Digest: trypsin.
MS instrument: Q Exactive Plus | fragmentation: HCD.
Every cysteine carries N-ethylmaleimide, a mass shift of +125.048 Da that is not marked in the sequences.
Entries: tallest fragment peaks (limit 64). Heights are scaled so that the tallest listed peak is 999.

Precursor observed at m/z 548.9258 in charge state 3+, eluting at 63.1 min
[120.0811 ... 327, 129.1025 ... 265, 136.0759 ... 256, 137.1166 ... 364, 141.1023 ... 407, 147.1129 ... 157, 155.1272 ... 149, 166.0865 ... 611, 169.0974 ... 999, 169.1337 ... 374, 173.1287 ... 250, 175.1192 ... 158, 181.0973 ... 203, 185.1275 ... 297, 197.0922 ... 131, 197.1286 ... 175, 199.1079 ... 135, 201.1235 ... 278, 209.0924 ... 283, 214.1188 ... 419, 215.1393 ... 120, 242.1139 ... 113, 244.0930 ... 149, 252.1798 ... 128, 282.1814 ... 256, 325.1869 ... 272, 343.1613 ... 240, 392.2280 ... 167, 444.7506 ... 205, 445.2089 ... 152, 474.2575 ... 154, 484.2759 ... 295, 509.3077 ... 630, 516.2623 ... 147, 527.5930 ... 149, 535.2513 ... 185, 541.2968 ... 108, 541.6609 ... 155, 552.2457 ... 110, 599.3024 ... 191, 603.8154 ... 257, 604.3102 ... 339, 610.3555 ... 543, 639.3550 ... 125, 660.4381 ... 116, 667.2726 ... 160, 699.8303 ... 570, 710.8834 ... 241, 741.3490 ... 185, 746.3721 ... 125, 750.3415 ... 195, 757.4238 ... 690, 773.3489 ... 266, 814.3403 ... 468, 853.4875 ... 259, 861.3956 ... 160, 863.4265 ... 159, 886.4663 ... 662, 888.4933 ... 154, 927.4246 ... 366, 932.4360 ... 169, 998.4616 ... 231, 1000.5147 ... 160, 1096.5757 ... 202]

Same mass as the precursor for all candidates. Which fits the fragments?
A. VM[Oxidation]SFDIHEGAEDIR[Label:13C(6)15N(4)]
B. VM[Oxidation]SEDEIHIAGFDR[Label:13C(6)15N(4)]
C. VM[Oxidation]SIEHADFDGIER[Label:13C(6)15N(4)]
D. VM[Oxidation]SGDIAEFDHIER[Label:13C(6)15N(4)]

The peptide is VM[Oxidation]SIEHADFDGIER[Label:13C(6)15N(4)] (C). Number of matched b and y ions: 4 for A, 3 for B, 9 for C and 3 for D.

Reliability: 99%
Annotation:
185.1275 → y1 +R[Label:13C(6)15N(4)]
484.2759 → y4 +GIE
599.3024 → y5 +D
746.3721 → y6 +F
861.3956 → y7 +D
932.4360 → y8 +A
535.2513 → y9++ +H
699.8303 → y12++ +SIE
773.3489 → y13++ +M[Oxidation]
741.3490 → y13-CH4SO++
527.5930 → prec-CH4SO+++
120.0811 → imm. F